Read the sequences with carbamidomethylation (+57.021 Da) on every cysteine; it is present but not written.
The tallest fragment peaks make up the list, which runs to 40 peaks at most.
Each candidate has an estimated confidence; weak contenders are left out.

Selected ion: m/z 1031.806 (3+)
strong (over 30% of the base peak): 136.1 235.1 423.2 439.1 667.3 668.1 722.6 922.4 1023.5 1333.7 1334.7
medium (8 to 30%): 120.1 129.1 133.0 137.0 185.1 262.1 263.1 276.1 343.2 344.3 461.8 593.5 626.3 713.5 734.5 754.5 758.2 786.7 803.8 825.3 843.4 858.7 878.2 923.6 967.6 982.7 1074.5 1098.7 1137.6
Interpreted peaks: 262.1 y(2), 626.3 y(5), 754.5 y(6), 825.3 y(7), 922.4 y(8), 461.8 y(8) 2+, 1023.5 y(9), 1137.6 y(10), 1333.7 y(12), 967.6 y(17) 2+, 803.8 y(22) 3+, 263.1 b(2), 423.2 b(3), 343.2 b(5) 2+, 235.1 a(2), 667.3 b(5)-H2O or y(12) 2+, 120.1 imm F, 136.1 imm Y, 1334.7 y(12) isotope
Best hit: VYCDFSTGETCIQAQPVNTPAKNSYSR (good, 90%)
Monoisotopic mass: 3092.3968 Da
Intensity explained: 61%
Cleavages seen: 12 of 26
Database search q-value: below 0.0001
From protein: Collagen alpha-2(I) chain (Col1a2, Q01149)
Position in protein: 1199-1225
Protein's organism: Mus musculus
Precursor neutral mass: 3092.396 Da
Order not shown by the fragments: V1-Y2, D4-F5, S6-T10, C11-Q15, P16-V17, N23-Y25, S26-R27

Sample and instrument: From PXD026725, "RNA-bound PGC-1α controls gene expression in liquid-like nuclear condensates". Taxon: Mus musculus. The digesting enzyme was trypsin. Fragments were measured at unit resolution, so match them within 0.5 m/z.